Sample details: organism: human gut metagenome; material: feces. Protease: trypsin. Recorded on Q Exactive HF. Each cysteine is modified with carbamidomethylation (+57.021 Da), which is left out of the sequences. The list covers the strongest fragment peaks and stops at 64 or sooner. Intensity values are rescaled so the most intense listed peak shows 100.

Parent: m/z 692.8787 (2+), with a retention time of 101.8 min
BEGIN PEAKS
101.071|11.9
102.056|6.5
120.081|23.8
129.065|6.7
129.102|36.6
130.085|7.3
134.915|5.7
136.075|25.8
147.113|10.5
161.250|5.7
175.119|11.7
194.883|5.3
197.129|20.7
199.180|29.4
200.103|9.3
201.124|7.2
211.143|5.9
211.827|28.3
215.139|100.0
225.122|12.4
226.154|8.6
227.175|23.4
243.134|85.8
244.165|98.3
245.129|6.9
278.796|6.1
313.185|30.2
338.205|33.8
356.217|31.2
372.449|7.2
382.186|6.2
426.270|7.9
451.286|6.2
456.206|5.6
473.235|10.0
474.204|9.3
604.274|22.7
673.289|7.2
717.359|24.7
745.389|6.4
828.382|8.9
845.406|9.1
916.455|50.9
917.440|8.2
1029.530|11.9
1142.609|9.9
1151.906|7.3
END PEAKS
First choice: EILLAQIMNDPK - 0.99
PTMs: none; Molecular formula: C61H105N15O19S; Monoisotopic mass: 1383.7432 Da; Error: -0.2 ppm; Share of listed intensity explained: 79%; Bond coverage: 9 of 11; Residues whose order the peaks leave open: E1-I2, N9-D10
Ion assignments: Q immonium (101.07), a1+ (102.06), y1-H2O+ (129.10), y1-NH3+ (130.09), y1+ (147.11), internal-IL-CO (199.18), internal-AQ (200.10), a2+ (215.14), b2-H2O+ (225.12), y2-H2O+ (226.15), internal-IL (227.18), b2+ (243.13), y2+ (244.17), internal-IM (245.13), internal-LAQ (313.19), b3-H2O+ (338.21), b3+ (356.22), internal-LLAQ (426.27), b4-H2O+ (451.29), y4-NH3+ (456.21), y4+ (473.24), internal-IMND (474.20), y5+ (604.27), y6+ (717.36), y7-NH3+ (828.38), y7+ (845.41), y8+ (916.46), y9+ (1029.53), y10+ (1142.61)